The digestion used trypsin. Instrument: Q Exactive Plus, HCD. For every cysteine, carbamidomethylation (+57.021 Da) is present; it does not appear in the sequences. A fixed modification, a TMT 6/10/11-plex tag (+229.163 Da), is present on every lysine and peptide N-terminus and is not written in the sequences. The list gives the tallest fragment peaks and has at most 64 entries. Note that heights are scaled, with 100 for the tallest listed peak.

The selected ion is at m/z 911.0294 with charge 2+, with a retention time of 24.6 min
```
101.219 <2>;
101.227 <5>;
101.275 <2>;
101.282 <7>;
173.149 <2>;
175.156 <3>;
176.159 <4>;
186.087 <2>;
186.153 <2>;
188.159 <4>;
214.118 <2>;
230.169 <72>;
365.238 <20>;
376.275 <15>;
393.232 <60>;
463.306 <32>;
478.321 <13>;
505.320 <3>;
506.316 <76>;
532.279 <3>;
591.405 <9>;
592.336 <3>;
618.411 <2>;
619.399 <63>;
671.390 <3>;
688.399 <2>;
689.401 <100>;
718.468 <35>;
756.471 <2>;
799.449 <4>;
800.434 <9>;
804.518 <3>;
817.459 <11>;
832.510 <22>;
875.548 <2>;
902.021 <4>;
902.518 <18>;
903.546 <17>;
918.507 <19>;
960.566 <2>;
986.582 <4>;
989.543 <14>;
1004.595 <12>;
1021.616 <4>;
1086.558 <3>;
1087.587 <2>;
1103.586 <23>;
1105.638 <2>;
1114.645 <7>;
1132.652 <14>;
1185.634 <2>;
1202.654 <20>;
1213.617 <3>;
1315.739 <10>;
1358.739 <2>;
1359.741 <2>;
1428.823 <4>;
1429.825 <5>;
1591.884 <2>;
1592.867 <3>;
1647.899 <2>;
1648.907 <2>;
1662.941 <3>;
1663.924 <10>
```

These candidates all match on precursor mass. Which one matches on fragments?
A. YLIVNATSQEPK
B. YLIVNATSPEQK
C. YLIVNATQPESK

Option: C; peptide: YLIVNATQPESK. Matched fragment ions of the b and y series: 15 for A, 15 for B and 19 for C.

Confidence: secure
Matched peaks: 186.087 internal-NA | 214.118 internal-VN | 230.169 cleaved tag | 365.238 a1 | 376.275 y1 | 393.232 b1 | 463.306 y2 | 478.321 a2 | 506.316 b2 | 591.405 a3 | 619.399 b3 | 671.390 y4-18 | 689.401 y4 | 718.468 b4 | 799.449 y5-18 | 800.434 y5-17 | 804.518 a5 | 817.459 y5 | 832.510 b5 | 875.548 a6 | 902.021 parent-18^2+ | 902.518 parent-17^2+ | 903.546 b6 | 918.507 y6 | 986.582 b7-18 | 989.543 y7 | 1004.595 b7 | 1086.558 y8-17 | 1103.586 y8 | 1114.645 b8-18 | 1132.652 b8 | 1185.634 y9-17 | 1202.654 y9 | 1315.739 y10 | 1358.739 b10 | 1359.741 b10 M+1 | 1428.823 y11 | 1429.825 y11 M+1